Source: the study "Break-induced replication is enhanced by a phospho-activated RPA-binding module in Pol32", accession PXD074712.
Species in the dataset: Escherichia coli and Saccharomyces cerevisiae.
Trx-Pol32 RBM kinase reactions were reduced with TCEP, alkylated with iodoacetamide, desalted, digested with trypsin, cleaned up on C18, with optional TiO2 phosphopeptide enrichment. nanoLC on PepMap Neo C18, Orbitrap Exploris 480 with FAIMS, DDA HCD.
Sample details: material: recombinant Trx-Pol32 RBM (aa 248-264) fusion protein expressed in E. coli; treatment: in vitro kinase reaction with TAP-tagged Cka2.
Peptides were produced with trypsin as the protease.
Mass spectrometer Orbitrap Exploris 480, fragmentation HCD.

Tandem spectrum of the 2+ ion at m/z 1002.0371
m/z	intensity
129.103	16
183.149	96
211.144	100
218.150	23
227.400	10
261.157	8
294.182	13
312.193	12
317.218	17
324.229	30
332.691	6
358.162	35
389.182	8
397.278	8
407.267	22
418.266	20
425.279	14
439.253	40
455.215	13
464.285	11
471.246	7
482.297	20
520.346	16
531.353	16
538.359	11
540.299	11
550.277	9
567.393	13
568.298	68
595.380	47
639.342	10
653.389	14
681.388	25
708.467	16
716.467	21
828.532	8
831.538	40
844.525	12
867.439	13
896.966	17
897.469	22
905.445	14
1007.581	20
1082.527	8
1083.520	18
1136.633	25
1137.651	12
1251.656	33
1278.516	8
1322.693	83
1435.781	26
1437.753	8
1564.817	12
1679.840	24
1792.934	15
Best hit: PILDEIADEYQGKLTVAK (high)
Elemental formula: C90H147N21O30
Theoretical neutral mass: 2002.0623 Da
Cleavages seen: 14 of 17
Taxon: Escherichia coli
Termini: one end was not made by the enzyme
Residues the ladder does not order: P1-I2, G12-K13, A17-K18
Peak assignments: {"218.150": "y2", "317.218": "y3", "418.266": "y4", "531.353": "y5", "716.467": "y7", "844.525": "y8", "1007.581": "y9", "1136.633": "y10", "1251.656": "y11", "1322.693": "y12", "1435.781": "y13", "1564.817": "y14", "1679.840": "y15", "1792.934": "y16", "896.966": "y16++", "211.144": "b2", "324.229": "b3", "439.253": "b4", "568.298": "b5", "681.388": "b6", "867.439": "b8", "129.103": "y1-H2O", "183.149": "a2", "540.299": "a5", "653.389": "a6", "358.162": "int(LDE)", "471.246": "int(ILDE)", "897.469": "y16++ isotope"}